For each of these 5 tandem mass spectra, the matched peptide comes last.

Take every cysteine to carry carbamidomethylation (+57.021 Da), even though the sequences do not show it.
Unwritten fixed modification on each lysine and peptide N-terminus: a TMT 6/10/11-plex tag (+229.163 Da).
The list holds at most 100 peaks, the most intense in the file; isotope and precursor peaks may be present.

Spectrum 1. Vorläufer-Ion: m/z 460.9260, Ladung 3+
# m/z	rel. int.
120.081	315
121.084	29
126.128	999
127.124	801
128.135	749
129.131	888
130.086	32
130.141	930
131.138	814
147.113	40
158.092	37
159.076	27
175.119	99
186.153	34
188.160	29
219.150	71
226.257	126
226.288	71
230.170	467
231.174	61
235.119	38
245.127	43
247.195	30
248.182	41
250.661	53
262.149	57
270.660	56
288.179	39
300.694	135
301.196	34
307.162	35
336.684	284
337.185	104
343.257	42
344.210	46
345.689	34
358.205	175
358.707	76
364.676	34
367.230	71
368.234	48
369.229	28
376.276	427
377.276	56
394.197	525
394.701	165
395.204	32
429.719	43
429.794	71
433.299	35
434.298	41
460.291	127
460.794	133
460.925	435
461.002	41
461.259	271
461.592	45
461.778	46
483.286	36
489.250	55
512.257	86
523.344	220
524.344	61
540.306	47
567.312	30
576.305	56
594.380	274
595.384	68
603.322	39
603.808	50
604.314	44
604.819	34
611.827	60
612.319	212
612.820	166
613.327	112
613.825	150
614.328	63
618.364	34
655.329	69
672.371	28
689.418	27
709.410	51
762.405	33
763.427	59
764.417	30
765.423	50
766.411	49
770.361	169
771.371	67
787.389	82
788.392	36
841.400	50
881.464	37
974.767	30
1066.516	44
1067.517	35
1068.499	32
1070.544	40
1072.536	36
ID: NRGDDAFK
Confidence in the match: 99%
PTMs: only the fixed ones
Ions assigned:
y1+	376.276
y2+	523.344
y3+	594.380
y4+	709.410
y6+	881.464
b1+	344.210
b2++	250.661
b4+	672.371
b4++	336.684
b5+	787.389
b5++	394.197
b6++	429.719
b2-NH3+	483.286
b3-NH3+	540.306
b3-NH3++	270.660
b4-NH3+	655.329
b5-NH3+	770.361
b6-NH3+	841.400
precursor+++	460.925
Imm-F	120.081
intact tag	230.170
reporter	126.128
reporter	127.124
reporter	128.135
reporter	129.131
reporter	130.141
reporter	131.138
Imm-F isotope	121.084
intact tag isotope	231.174
b4++ isotope	337.185
y1+ isotope	377.276
b5++ isotope	394.701
b5++ 2nd isotope	395.204
precursor+++ isotope	461.259
precursor+++ 2nd isotope	461.592
y2+ isotope	524.344
y3+ isotope	595.384
b5-NH3+ isotope	771.371
b5+ isotope	788.392

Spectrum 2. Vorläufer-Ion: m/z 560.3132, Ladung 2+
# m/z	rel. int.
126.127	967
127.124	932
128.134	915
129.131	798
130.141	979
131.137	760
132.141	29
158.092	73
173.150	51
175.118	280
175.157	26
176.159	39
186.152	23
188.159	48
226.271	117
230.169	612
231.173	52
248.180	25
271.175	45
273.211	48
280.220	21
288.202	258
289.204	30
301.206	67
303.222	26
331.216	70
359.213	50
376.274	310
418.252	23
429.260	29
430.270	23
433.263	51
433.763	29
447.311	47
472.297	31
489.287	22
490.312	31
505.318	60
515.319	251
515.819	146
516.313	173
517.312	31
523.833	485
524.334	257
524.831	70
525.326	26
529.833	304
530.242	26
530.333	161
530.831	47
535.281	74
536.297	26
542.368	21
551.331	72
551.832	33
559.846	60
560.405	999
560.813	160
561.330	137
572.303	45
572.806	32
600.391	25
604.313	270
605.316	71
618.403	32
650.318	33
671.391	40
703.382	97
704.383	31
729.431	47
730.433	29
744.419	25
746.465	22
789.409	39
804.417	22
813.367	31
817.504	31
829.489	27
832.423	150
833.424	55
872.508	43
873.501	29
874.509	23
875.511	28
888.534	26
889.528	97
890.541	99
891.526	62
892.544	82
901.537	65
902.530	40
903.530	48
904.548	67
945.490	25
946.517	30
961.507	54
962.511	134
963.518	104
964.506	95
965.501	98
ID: TSADVEIR
Confidence in the match: 99%
PTMs: only the fixed ones
Ions assigned:
y1+	175.118
y2+	288.202
y4+	516.313
y7+	789.409
b1+	331.216
b2+	418.252
b3+	489.287
b4+	604.313
b5+	703.382
b6+	832.423
y1-NH3+	158.092
y2-NH3+	271.175
a1+	303.222
intact tag	230.169
reporter	126.127
reporter	127.124
reporter	128.134
reporter	129.131
reporter	130.141
reporter	131.137
reporter isotope	132.141
intact tag isotope	231.173
y2+ isotope	289.204
y4+ isotope	517.312
b4+ isotope	605.316
b5+ isotope	704.383
b6+ isotope	833.424

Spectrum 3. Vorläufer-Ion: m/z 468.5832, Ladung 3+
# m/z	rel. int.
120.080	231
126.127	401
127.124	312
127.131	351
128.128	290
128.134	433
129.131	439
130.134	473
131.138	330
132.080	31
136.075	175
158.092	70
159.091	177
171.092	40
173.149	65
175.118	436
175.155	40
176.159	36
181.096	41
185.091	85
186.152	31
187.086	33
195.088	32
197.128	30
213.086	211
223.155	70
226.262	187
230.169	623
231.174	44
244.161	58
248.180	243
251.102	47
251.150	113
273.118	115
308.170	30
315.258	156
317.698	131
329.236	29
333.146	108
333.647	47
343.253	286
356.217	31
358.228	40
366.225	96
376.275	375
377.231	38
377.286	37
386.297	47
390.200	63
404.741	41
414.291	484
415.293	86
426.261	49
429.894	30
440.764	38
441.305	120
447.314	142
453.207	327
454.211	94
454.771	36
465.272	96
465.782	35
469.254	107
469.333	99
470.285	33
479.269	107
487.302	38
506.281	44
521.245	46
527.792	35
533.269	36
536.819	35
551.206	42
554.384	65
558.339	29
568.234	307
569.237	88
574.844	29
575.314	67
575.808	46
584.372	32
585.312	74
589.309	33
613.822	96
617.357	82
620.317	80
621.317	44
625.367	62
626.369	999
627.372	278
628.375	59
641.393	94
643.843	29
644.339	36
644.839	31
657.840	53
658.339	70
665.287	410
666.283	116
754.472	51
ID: IAPDLPDYDR
Confidence in the match: 99%
PTMs: only the fixed ones
Ions assigned:
y1+	175.118
y3+	453.207
y4+	568.234
y5+	665.287
y5++	333.146
b1+	343.253
b2+	414.291
b4+	626.369
y1-NH3+	158.092
y2-NH3+	273.118
y4-NH3+	551.206
a1+	315.258
a2+	386.297
PD-CO internal	185.091
PD internal	213.086
Imm-Y	136.075
intact tag	230.169
reporter	126.127
reporter	127.124
reporter	127.131
reporter	128.128
reporter	128.134
reporter	129.131
reporter	130.134
reporter	131.138
intact tag isotope	231.174
y5++ isotope	333.647
b2+ isotope	415.293
y3+ isotope	454.211
y4+ isotope	569.237
b4+ isotope	627.372
b4+ 2nd isotope	628.375

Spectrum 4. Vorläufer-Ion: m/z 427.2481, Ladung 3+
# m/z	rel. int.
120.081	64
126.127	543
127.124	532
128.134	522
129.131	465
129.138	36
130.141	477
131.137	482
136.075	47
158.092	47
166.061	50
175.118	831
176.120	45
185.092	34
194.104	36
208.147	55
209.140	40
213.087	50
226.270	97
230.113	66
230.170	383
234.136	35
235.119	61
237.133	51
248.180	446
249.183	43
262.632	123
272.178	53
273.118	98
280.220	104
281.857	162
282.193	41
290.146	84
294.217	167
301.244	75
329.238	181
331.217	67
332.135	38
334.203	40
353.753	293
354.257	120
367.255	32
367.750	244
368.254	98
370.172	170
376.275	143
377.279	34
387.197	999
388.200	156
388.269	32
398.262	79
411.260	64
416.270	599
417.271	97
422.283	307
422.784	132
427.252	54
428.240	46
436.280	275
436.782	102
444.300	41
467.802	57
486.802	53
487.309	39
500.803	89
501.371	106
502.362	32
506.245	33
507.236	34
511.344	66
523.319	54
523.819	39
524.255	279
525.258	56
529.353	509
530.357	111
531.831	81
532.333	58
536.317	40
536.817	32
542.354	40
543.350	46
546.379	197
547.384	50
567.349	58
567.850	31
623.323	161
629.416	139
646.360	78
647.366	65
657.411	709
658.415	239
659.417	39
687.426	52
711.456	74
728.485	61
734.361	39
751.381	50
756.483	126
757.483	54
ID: VSLQVHPDR
Confidence in the match: 99%
PTMs: only the fixed ones
Ions assigned:
y1+	175.118
y2+	290.146
y3+	387.197
y3++	194.104
y4+	524.255
y4++	262.632
y5+	623.323
y6+	751.381
b1+	329.238
b2+	416.270
b3+	529.353
b4+	657.411
b5+	756.483
y1-NH3+	158.092
y2-NH3+	273.118
y3-NH3+	370.172
y4-H2O+	506.245
y6-NH3+	734.361
b2-H2O+	398.262
b3-H2O+	511.344
a1+	301.244
a4+	629.416
a5+	728.485
PD-CO internal	185.092
VH-CO internal	209.140
PD internal	213.087
HP internal	235.119
VH internal	237.133
intact tag	230.170
reporter	126.127
reporter	127.124
reporter	128.134
reporter	129.131
reporter	129.138
reporter	130.141
reporter	131.137
y1+ isotope	176.120
y3+ isotope	388.200
b2+ isotope	417.271
y4+ isotope	525.258
b3+ isotope	530.357
b4+ isotope	658.415
b4+ 2nd isotope	659.417
b5+ isotope	757.483

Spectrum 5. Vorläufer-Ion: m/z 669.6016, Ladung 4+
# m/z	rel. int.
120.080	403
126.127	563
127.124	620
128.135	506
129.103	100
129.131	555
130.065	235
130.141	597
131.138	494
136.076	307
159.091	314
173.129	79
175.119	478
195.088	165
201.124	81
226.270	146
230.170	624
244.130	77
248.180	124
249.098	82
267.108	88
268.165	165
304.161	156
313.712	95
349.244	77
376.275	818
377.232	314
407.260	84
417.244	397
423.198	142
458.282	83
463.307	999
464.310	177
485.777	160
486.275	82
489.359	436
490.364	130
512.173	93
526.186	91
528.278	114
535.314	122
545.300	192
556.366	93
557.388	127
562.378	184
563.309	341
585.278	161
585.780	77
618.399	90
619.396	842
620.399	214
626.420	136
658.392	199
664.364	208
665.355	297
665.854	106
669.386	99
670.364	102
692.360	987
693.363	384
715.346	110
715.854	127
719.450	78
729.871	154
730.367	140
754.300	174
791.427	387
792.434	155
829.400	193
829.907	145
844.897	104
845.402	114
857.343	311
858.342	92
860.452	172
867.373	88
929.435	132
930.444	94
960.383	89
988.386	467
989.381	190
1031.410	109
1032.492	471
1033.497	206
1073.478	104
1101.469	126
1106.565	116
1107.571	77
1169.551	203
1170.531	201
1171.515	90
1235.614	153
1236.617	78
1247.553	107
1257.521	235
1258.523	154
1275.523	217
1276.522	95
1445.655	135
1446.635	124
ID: RVENIEPFDEFEEWHLK
Confidence in the match: 99%
PTMs: only the fixed ones
Ions assigned:
y1+	376.275
y2+	489.359
y3+	626.420
y3++	313.712
b6++	485.777
b9++	665.355
b10++	729.871
y11-NH3++	844.897
Imm-F	120.080
Imm-W	159.091
intact tag	230.170
reporter	126.127
reporter	127.124
reporter	128.135
reporter	129.131
reporter	130.141
reporter	131.138
b6++ isotope	486.275
y2+ isotope	490.364
b9++ isotope	665.854
b10++ isotope	730.367
y11-NH3++ isotope	845.402

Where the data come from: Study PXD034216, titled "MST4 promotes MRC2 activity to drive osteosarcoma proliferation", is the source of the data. Organism(s): Homo sapiens. Experimental condition: strain: SaOS-2; material: osteosarcoma cells; tmt mix: MST4 overexpression and empty vector control, three replicates each. Digested with trypsin. Instrument and fragmentation method: Orbitrap Fusion, HCD.